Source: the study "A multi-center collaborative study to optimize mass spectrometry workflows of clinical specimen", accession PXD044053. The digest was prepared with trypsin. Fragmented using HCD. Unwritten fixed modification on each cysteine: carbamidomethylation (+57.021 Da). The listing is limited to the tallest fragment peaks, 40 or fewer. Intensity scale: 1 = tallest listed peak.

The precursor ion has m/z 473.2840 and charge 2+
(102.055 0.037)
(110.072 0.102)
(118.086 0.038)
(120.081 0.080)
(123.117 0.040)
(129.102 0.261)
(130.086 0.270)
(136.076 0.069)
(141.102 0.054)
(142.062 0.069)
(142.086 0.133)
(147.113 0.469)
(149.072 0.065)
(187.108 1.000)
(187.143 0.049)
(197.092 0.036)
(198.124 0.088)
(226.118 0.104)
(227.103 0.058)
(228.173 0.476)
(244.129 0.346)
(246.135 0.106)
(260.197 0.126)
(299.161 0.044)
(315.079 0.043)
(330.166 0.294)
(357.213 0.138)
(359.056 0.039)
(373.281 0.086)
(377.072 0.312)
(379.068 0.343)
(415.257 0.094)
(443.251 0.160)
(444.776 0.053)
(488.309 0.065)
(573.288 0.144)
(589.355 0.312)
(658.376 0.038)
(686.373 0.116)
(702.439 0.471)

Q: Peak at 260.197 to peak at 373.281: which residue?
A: A difference of 113.084 is observed; it matches leucine or isoleucine (L/I), residue mass 113.084.

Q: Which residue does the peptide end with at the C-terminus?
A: K, lysine.

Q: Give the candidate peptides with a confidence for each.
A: KDLESIIK (98%)

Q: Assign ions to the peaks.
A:
  147.113 y1
  260.197 y2
  373.281 y3
  589.355 y5
  702.439 y6
  244.129 b2
  357.213 b3
  573.288 b5
  686.373 b6
  129.102 y1-H2O
  130.086 y1-NH3
  226.118 b2-H2O
  227.103 b2-NH3
  658.376 a6
  330.166 internal LES
  443.251 internal LESI
  102.055 imm E